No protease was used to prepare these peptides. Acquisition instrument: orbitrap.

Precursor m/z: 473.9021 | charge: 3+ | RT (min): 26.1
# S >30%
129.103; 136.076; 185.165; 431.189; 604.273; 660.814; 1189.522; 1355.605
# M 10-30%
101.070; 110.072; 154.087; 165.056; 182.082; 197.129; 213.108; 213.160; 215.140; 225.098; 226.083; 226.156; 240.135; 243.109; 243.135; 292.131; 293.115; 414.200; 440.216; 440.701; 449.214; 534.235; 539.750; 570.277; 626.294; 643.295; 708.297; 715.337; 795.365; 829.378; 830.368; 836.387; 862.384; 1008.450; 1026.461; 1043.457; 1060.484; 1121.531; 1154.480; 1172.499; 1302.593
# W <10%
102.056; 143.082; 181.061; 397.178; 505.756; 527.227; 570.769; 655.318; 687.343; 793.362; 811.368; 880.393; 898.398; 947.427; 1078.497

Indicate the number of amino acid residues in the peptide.
12 residues long.

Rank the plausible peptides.
- VLENQKSSHSQY | high

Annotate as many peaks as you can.
101.070  Q immonium
102.056  E immonium
110.072  H immonium
136.076  Y immonium
182.082  y1
185.165  a2
213.160  b2
292.131  y2-H2O
293.115  y2-NH3
397.178  y3
534.235  y4
539.750  y9²⁺
604.273  y10²⁺
660.814  y11²⁺
708.297  y6
836.387  y7
947.427  y8-NH3
1060.484  y9-H2O
1078.497  y9
1189.522  y10-H2O